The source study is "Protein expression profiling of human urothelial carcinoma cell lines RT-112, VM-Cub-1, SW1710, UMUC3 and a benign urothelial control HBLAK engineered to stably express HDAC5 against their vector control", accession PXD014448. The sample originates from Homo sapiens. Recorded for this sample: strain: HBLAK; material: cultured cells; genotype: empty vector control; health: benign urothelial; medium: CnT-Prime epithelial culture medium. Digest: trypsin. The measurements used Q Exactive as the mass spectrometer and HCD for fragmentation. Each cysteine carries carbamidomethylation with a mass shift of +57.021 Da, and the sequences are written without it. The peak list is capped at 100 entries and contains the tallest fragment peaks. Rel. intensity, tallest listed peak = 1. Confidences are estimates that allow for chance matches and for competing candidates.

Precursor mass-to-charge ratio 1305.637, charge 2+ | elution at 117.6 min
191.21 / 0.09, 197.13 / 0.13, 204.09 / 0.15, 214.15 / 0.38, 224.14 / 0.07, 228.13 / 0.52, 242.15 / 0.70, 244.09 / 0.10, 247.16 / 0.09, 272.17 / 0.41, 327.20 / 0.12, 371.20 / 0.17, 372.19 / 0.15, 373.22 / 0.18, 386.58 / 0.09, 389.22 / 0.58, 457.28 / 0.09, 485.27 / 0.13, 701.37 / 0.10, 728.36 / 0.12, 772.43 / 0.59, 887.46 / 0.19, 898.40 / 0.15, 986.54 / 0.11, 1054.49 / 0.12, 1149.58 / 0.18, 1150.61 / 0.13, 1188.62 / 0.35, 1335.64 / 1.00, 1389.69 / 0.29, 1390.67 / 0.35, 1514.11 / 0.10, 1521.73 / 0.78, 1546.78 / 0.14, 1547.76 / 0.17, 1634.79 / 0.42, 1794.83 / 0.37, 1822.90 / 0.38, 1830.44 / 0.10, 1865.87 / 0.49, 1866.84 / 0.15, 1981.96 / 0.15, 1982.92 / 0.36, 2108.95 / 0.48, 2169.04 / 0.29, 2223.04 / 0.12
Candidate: QLFIGGEACLWGEYVDATNLTPR, high
PTMs: only the fixed ones | Molecular formula: C117H176N30O36S | Monoisotopic mass: 2609.2584 Da | Intensity explained: 66% | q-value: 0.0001 | Taxon: Homo sapiens | Observed mass: 2609.259 Da
Interpreted peaks:
- 272.17: y2+
- 373.22: y3+
- 772.43: y7+
- 887.46: y8+
- 986.54: y9+
- 1149.58: y10+
- 1335.64: y12+
- 1521.73: y13+
- 1634.79: y14+
- 1794.83: y15+
- 1865.87: y16+
- 2108.95: y19+
- 242.15: b2+
- 389.22: b3+
- 224.14: b2-H2O+
- 371.20: b3-H2O+
- 372.19: b3-NH3+
- 485.27: b4-NH3+
- 728.36: b7-NH3+
- 214.15: a2+
- 228.13: int(NL)
- 244.09: int(GGE)